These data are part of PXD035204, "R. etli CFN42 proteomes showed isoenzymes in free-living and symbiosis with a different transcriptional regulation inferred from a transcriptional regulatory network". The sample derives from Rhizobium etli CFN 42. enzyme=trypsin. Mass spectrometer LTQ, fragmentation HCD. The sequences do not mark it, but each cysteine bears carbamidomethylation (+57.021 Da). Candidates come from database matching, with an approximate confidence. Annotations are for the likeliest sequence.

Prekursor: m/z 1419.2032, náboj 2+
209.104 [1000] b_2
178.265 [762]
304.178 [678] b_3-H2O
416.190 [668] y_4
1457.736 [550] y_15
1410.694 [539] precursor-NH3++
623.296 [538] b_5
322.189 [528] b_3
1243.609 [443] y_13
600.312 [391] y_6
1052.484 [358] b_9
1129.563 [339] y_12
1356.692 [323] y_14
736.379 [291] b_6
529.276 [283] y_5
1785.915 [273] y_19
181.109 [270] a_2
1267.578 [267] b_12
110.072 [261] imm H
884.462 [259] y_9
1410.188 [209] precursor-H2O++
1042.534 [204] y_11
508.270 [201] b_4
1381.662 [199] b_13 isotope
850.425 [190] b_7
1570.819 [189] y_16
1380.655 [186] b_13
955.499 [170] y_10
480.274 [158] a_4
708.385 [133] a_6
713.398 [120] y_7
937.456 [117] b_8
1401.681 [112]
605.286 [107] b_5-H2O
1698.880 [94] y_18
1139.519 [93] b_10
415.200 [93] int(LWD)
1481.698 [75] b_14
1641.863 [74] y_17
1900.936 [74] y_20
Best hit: HALWDLNSDSGAITLNSSAGNLAIGSD(-h2o)R (confidence 45%); HALWDLNSDSGAITLNSSAGNLAIGS(-h2o)DR (confidence 40%)
From protein: Hypothetical conserved protein (RHE_PA00136, Q2K2M2)
Residues: 39-66
Organism: Rhizobium etli